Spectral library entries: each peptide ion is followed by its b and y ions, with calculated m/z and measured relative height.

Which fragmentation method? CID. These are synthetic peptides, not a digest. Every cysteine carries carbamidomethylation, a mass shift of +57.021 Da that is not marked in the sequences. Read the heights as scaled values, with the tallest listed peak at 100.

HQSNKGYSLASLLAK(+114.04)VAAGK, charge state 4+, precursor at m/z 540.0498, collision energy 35
m/z 173.608 (2) (y4^2+) / m/z 204.134 (26) (y2) / m/z 253.489 (2) (y7^3+) / m/z 266.125 (8) (b2)
m/z 272.465 (4) (b7^3+) / m/z 275.171 (44) (y3) / m/z 298.151 (2) (b5^2+) / m/z 326.662 (4) (b6^2+)
m/z 344.211 (19) (y6^2+) / m/z 346.208 (50) (y4) / m/z 353.157 (3) (b3) / m/z 362.849 (1) (b10^3+)
m/z 379.730 (63) (y7^2+) / m/z 391.860 (3) (b11^3+) / m/z 408.193 (10) (b7^2+) / m/z 419.263 (1) (y12^3+)
m/z 429.554 (5) (b12^3+) / m/z 436.272 (46) (y8^2+) / m/z 445.277 (87) (y5) / m/z 448.273 (1) (y13^3+)
m/z 451.709 (3) (b8^2+) / m/z 467.200 (14) (b4) / m/z 490.928 (5) (b14^3+) / m/z 492.814 (5) (y9^2+)
m/z 502.628 (6) (y14^3+) / m/z 508.251 (9) (b9^2+) / m/z 521.635 (9) (y15^3+) / m/z 543.770 (8) (b10^2+)
m/z 564.333 (7) (y16^3+) / m/z 571.848 (21) (y11^2+) / m/z 587.286 (52) (b11^2+) / m/z 595.295 (27) (b5)
m/z 602.348 (2) (y17^3+) / m/z 604.664 (9) (b16^3+) / m/z 628.390 (39) (y12^2+) / m/z 631.358 (26) (y18^3+)
m/z 643.828 (84) (b12^2+) / m/z 652.316 (44) (b6) / m/z 671.029 (13) (b19^3+) / m/z 671.906 (20) (y13^2+)
m/z 674.044 (27) (y19^3+) / m/z 687.415 (71) (y6) / m/z 700.370 (100) (b13^2+) / m/z 735.889 (86) (b14^2+)
m/z 753.438 (7) (y14^2+) / m/z 758.452 (83) (y7) / m/z 781.949 (11) (y15^2+) / m/z 815.379 (7) (b7)
m/z 856.958 (10) (b15^2+) / m/z 871.536 (15) (y8) / m/z 902.411 (2) (b8) / m/z 903.018 (1) (y17^2+)
m/z 906.492 (1) (b16^2+) / m/z 942.010 (2) (b17^2+) / m/z 1015.496 (2) (b9) / m/z 1071.652 (1) (y10)
m/z 1086.533 (2) (b10)

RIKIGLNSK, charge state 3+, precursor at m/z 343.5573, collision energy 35
m/z 147.113 (7) (y1) / m/z 199.647 (4) (b3^2+) / m/z 234.145 (11) (y2) / m/z 256.189 (39) (b4^2+)
m/z 259.650 (2) (y5^2+) / m/z 270.192 (22) (b2) / m/z 284.700 (4) (b5^2+) / m/z 316.192 (35) (y6^2+)
m/z 348.188 (7) (y3) / m/z 380.240 (1) (y7^2+) / m/z 398.287 (90) (b3) / m/z 436.782 (2) (y8^2+)
m/z 441.780 (29) (b8^2+) / m/z 461.272 (15) (y4) / m/z 511.371 (7) (b4) / m/z 518.293 (100) (y5)
m/z 568.393 (2) (b5) / m/z 631.377 (9) (y6) / m/z 681.477 (2) (b6)

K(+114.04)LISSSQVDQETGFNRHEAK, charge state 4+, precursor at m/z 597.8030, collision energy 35
m/z 218.150 (2) (y2) / m/z 353.849 (1) (y9^3+) / m/z 356.229 (13) (b2) / m/z 365.708 (6) (b6^2+)
m/z 396.863 (2) (y10^3+) / m/z 429.738 (16) (b7^2+) / m/z 439.550 (5) (y11^3+) / m/z 451.236 (1) (y7^2+)
m/z 469.313 (14) (b3) / m/z 477.892 (13) (y12^3+) / m/z 479.746 (23) (y8^2+) / m/z 484.251 (2) (y4)
m/z 510.915 (29) (y13^3+) / m/z 530.270 (17) (y9^2+) / m/z 536.785 (13) (b9^2+) / m/z 553.601 (10) (y14^3+)
m/z 556.345 (7) (b4) / m/z 582.612 (12) (y15^3+) / m/z 611.622 (1) (y16^3+) / m/z 635.654 (2) (b16^3+)
m/z 640.633 (13) (y17^3+) / m/z 643.377 (14) (b5) / m/z 658.821 (24) (y11^2+) / m/z 665.336 (4) (b11^2+)
m/z 678.328 (12) (y18^3+) / m/z 715.860 (100) (b12^2+) / m/z 724.354 (9) (b18^3+) / m/z 730.409 (10) (b6)
m/z 744.370 (1) (b13^2+) / m/z 748.033 (2) (b19^3+) / m/z 754.395 (2) (y6) / m/z 765.868 (66) (y13^2+)
m/z 829.898 (20) (y14^2+) / m/z 858.468 (23) (b7) / m/z 873.414 (3) (y15^2+) / m/z 874.926 (1) (b15^2+)
m/z 916.930 (1) (y16^2+) / m/z 952.977 (1) (b16^2+) / m/z 957.536 (3) (b8) / m/z 958.485 (2) (y8)

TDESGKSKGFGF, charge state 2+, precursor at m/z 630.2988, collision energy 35
m/z 217.082 (14) (b2) / m/z 223.108 (6) (y2) / m/z 346.124 (8) (b3) / m/z 370.176 (3) (y3)
m/z 414.224 (3) (y8^2+) / m/z 417.204 (1) (b8^2+) / m/z 427.198 (3) (y4) / m/z 433.157 (4) (b4)
m/z 445.714 (1) (b9^2+) / m/z 457.740 (21) (y9^2+) / m/z 490.178 (5) (b5) / m/z 519.249 (8) (b10^2+)
m/z 522.261 (100) (y10^2+) / m/z 547.759 (6) (b11^2+) / m/z 555.293 (14) (y5) / m/z 579.775 (24) (y11^2+)
m/z 618.273 (6) (b6) / m/z 642.325 (27) (y6) / m/z 705.305 (5) (b7) / m/z 770.420 (10) (y7)
m/z 827.441 (26) (y8) / m/z 833.400 (13) (b8) / m/z 890.421 (4) (b9) / m/z 914.473 (32) (y9)
m/z 1037.490 (8) (b10) / m/z 1043.516 (12) (y10) / m/z 1094.511 (2) (b11)

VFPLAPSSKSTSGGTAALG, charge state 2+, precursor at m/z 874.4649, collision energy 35
m/z 344.197 (1) (b3) / m/z 457.281 (4) (b4) / m/z 528.318 (28) (b5) / m/z 546.288 (1) (y7)
m/z 610.810 (1) (y14^2+) / m/z 633.320 (3) (y8) / m/z 646.328 (2) (y15^2+) / m/z 709.370 (2) (b15^2+)
m/z 712.403 (3) (b7) / m/z 734.368 (2) (y9) / m/z 744.888 (10) (b16^2+) / m/z 751.396 (100) (y17^2+)
m/z 780.407 (54) (b17^2+) / m/z 799.435 (3) (b8) / m/z 821.400 (8) (y10) / m/z 824.931 (4) (y18^2+)
m/z 836.949 (68) (b18^2+) / m/z 927.530 (1) (b9) / m/z 949.495 (1) (y11) / m/z 1014.562 (2) (b10)
m/z 1036.527 (1) (y12) / m/z 1115.609 (4) (b11) / m/z 1202.642 (4) (b12) / m/z 1220.612 (45) (y14)
m/z 1259.663 (1) (b13) / m/z 1291.649 (7) (y15) / m/z 1417.732 (3) (b15) / m/z 1488.769 (2) (b16)
m/z 1501.786 (2) (y17)

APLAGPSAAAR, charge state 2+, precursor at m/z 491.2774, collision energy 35
m/z 169.097 (9) (b2) / m/z 175.119 (2) (y1) / m/z 246.156 (2) (y2) / m/z 282.181 (27) (b3)
m/z 286.661 (1) (y6^2+) / m/z 315.172 (4) (y7^2+) / m/z 317.193 (9) (y3) / m/z 353.218 (31) (b4)
m/z 388.230 (9) (y4) / m/z 407.233 (15) (y9^2+) / m/z 410.240 (19) (b5) / m/z 455.759 (76) (y10^2+)
m/z 475.262 (4) (y5) / m/z 572.315 (51) (y6) / m/z 594.325 (3) (b7) / m/z 629.337 (100) (y7)
m/z 665.362 (4) (b8) / m/z 700.374 (66) (y8) / m/z 736.399 (3) (b9) / m/z 807.436 (3) (b10)
m/z 813.458 (30) (y9)